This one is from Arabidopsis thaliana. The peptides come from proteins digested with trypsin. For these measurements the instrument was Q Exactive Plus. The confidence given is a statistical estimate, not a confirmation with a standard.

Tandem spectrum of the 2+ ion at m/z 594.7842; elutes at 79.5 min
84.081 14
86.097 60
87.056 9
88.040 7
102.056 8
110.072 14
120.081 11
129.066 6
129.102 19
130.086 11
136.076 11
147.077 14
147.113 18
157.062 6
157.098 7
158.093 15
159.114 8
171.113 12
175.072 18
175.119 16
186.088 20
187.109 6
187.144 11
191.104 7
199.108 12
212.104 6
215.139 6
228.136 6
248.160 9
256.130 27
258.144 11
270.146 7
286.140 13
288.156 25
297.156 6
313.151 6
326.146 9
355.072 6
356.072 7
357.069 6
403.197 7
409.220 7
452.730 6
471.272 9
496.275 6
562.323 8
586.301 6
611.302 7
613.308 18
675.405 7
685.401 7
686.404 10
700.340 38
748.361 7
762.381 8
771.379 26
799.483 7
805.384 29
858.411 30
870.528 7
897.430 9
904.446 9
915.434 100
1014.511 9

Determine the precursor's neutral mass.
It is 1187.554 Da, since (m/z − 1.00728) × 2 gives that value.

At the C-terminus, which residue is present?
R, that is, arginine.

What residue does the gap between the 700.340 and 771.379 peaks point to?
Subtraction gives 71.039, which matches the residue mass of alanine (A) (71.037).

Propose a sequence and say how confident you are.
SSVGSASGFSFR
P(correct): 99%

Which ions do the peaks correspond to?
120.081: immonium F
129.102: internal VG-28
147.077: a2
157.062: b2-18
157.098: internal VG
158.093: y1-17
159.114: internal SV-28
175.072: b2
175.119: y1
187.109: internal SV
256.130: b3-18
313.151: b4-18
409.220: y3
613.308: y5
700.340: y6
771.379: y7
858.411: y8
897.430: y9-18
915.434: y9
1014.511: y10

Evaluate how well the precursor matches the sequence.
The calculated m/z equals 594.7858; accordingly, the error equals -2.7 ppm.

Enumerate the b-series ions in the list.
b2.

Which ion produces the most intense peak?
m/z 915.434 represents y9, namely the last 9 residues (GSASGFSFR), charge 1+.